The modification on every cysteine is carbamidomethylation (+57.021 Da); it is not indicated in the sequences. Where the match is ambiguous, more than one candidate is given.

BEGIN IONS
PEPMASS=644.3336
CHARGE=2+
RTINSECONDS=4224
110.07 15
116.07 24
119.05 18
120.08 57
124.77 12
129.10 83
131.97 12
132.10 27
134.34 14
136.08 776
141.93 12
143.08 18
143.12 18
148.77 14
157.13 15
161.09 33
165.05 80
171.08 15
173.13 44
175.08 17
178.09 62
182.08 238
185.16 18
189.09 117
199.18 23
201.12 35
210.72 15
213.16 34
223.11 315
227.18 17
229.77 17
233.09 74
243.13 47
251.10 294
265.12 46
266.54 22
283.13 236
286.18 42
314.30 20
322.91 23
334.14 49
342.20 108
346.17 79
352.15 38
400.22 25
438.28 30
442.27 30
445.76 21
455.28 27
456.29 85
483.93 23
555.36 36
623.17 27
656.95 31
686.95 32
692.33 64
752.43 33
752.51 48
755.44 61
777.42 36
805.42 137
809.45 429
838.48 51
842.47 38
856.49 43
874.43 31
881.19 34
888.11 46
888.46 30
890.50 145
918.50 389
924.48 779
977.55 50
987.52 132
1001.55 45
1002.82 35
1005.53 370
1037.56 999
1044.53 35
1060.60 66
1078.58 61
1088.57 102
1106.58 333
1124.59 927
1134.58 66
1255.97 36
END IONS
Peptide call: YSLDGRLLSTY
P(correct): 99%
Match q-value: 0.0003; Protein match: WD repeat-containing protein WRAP73 (WRAP73, Q9P2S5); Residues: 207-217
Ion assignments: 1037.56: y9; 1124.59: y10; 924.48: y8; 136.08: imm(Y); 809.45: y7; 918.50: b8; 1005.53: b9; 1106.58: b10; 223.11: a2; 251.10: b2; 182.08: y1; 283.13: y2; 890.50: a8; 805.42: b7; 987.52: b9-H2O; 189.09: int. ST; 1088.57: b10-H2O; 346.17: b3-H2O; 233.09: b2-H2O; 692.33: b6; 1078.58: a10; 977.55: a9; 265.12: y2-H2O; 173.13: int. SL-CO; 352.15: y3-H2O; 777.42: a7; 201.12: int. SL; 752.43: y6; 161.09: int. ST-CO; 199.18: int. LL-CO; 227.18: int. LL; 171.08: int. ST-H2O

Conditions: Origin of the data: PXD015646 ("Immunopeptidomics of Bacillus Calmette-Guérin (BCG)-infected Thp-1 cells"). Experimental condition: organism: Homo sapiens infected with Mycobacterium bovis BCG; strain: THP-1; material: macrophage-like cells (PMA-differentiated); treatment: infection with BCG-GFP; extract: HLA class I-bound peptides (W6/32 immunoprecipitation); fraction: pooled odd HPLC fractions. There was no protease digestion in this experiment. The measurements were made on Orbitrap Fusion Lumos.